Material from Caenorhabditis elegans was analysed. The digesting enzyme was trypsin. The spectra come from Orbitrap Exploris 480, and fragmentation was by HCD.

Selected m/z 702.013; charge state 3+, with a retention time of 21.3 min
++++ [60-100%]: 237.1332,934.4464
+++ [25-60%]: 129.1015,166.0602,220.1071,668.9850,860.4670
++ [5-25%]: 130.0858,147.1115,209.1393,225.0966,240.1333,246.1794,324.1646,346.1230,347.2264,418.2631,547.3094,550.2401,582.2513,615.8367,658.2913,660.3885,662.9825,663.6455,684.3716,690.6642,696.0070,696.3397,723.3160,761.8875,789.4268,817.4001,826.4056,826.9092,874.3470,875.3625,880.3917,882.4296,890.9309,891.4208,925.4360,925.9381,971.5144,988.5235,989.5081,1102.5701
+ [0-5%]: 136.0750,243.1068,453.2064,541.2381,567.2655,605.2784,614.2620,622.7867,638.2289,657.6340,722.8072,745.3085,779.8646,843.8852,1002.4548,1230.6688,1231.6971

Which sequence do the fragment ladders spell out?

The neutral mass is 2103.017 Da for the 3+ precursor at m/z 702.013.

The y series is read from the C-terminus and starts from water plus a proton (19.018):
y1 147.1115: +128.0937 = K
y2 246.1794: +99.0679 = V
y3 347.2264: +101.0470 = T
y4 418.2631: +71.0367 = A
y5 547.3094: +129.0463 = E
y6 660.3885: +113.0791 = L/I
y7 789.4268: +129.0383 = E
y8 860.4670: +71.0402 = A
y9 988.5235: +128.0565 = Q
y10 1102.5701: +114.0466 = N
y11 1230.6688: +128.0987 = K
MH+ - last y ion: 873.36 = an unassigned stretch

The b-ion series, read from the N-terminus, with a start of 1.007 (one proton):
b2 237.1332: +236.1259 = a gap that may be H + V (this step gives no order)
b3 324.1646: +87.0314 = S
b4 453.2064: +129.0418 = E
b5 582.2513: +129.0449 = E
b6 745.3085: +163.0572 = Y
b7 874.3470: +129.0385 = E
b8 1002.4548: +128.1078 = K

These singly charged ions give only part of the sequence: [236.1259 Da]SEEYEKNQAELEATVK. L is written for L/I.

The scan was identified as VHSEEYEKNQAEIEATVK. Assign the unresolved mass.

236.1259: VH, 236.127 by calculation
The whole peptide comes to 2103.012 Da, against 2103.017 measured.

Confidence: very strong
Fragment annotation:
* 147.1115 = y1+
* 246.1794 = y2+
* 347.2264 = y3+
* 418.2631 = y4+
* 547.3094 = y5+
* 660.3885 = y6+
* 789.4268 = y7+
* 860.4670 = y8+
* 988.5235 = y9+
* 1102.5701 = y10+
* 1230.6688 = y11+
* 615.8367 = y11++
* 761.8875 = y13++
* 826.4056 = y14++
* 890.9309 = y15++
* 934.4464 = y16++
* 668.9850 = y17+++
* 237.1332 = b2+
* 324.1646 = b3+
* 453.2064 = b4+
* 582.2513 = b5+
* 745.3085 = b6+
* 874.3470 = b7+
* 1002.4548 = b8+
* 622.7867 = b10++
* 658.2913 = b11++
* 722.8072 = b12++
* 843.8852 = b14++
* 129.1015 = y1-H2O+
* 130.0858 = y1-NH3+
* 971.5144 = y9-NH3+
* 817.4001 = y14-H2O++
* 882.4296 = y15-NH3++
* 925.4360 = y16-H2O++
* 925.9381 = y16-NH3++
* 550.2401 = b9-NH3++
* 614.2620 = b10-NH3++
* 209.1393 = a2+
* 696.0070 = precursor-H2O+++
* 696.3397 = precursor-NH3+++
* 225.0966 = internal HS
* 243.1068 = internal NQ
* 346.1230 = internal SEE
* 136.0750 = imm Y
* 826.9092 = y14++ M+1